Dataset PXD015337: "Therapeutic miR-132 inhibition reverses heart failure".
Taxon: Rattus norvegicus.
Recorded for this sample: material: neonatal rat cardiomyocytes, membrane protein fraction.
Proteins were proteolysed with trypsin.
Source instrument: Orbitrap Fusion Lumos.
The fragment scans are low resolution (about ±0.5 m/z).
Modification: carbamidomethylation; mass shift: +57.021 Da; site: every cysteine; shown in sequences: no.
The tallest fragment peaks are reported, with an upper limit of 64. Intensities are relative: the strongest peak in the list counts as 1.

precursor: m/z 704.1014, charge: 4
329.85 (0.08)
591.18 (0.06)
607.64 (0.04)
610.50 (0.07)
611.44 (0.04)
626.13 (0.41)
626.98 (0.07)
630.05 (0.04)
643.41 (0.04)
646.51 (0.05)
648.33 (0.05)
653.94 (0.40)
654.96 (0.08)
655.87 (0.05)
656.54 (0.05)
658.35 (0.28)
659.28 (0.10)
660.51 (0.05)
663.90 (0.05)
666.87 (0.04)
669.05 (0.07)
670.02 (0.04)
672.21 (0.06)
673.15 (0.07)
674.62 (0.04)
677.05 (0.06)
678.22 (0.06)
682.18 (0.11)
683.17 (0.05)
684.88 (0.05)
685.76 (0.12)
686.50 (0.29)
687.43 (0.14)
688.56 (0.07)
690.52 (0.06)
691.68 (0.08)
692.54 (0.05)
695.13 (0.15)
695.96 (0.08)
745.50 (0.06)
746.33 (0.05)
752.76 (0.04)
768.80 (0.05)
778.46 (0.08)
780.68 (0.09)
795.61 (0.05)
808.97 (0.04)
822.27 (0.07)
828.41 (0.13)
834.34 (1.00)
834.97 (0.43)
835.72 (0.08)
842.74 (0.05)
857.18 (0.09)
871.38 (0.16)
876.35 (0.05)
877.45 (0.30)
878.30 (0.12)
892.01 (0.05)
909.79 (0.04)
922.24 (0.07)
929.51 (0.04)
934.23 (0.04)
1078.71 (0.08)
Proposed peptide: ALEPEQEAGHHIETKVDALSPEGEAR, probability 0.90
Backbone bonds with an ion: 4 of 25
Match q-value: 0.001
Protein: Cell growth regulator with EF hand domain protein 1 (Cgref1, P97586)
Position in protein: 198-223
Organism: Rattus norvegicus
Order taken from the database: A1-E3, P4-D17, A18-S20, P21-E24, A25-R26
Assigned peaks:
329.85 (0.08) <y6^2>
591.18 (0.06) <unassigned>
607.64 (0.04) <unassigned>
610.50 (0.07) <unassigned>
611.44 (0.04) <unassigned>
626.13 (0.41) <unassigned>
626.98 (0.07) <unassigned>
630.05 (0.04) <unassigned>
643.41 (0.04) <unassigned>
646.51 (0.05) <unassigned>
648.33 (0.05) <unassigned>
653.94 (0.40) <unassigned>
654.96 (0.08) <unassigned>
655.87 (0.05) <unassigned>
656.54 (0.05) <unassigned>
658.35 (0.28) <y6>
659.28 (0.10) <y6 M+1>
660.51 (0.05) <unassigned>
663.90 (0.05) <unassigned>
666.87 (0.04) <unassigned>
669.05 (0.07) <unassigned>
670.02 (0.04) <unassigned>
672.21 (0.06) <unassigned>
673.15 (0.07) <unassigned>
674.62 (0.04) <unassigned>
677.05 (0.06) <unassigned>
678.22 (0.06) <unassigned>
682.18 (0.11) <unassigned>
683.17 (0.05) <unassigned>
684.88 (0.05) <unassigned>
685.76 (0.12) <unassigned>
686.50 (0.29) <unassigned>
687.43 (0.14) <unassigned>
688.56 (0.07) <unassigned>
690.52 (0.06) <unassigned>
691.68 (0.08) <unassigned>
692.54 (0.05) <unassigned>
695.13 (0.15) <unassigned>
695.96 (0.08) <unassigned>
745.50 (0.06) <unassigned>
746.33 (0.05) <unassigned>
752.76 (0.04) <unassigned>
768.80 (0.05) <unassigned>
778.46 (0.08) <unassigned>
780.68 (0.09) <unassigned>
795.61 (0.05) <unassigned>
808.97 (0.04) <unassigned>
822.27 (0.07) <unassigned>
828.41 (0.13) <unassigned>
834.34 (1.00) <y23^3>
834.97 (0.43) <unassigned>
835.72 (0.08) <unassigned>
842.74 (0.05) <unassigned>
857.18 (0.09) <b24^3>
871.38 (0.16) <unassigned>
876.35 (0.05) <unassigned>
877.45 (0.30) <unassigned>
878.30 (0.12) <unassigned>
892.01 (0.05) <unassigned>
909.79 (0.04) <unassigned>
922.24 (0.07) <unassigned>
929.51 (0.04) <y9>
934.23 (0.04) <unassigned>
1078.71 (0.08) <b20^2>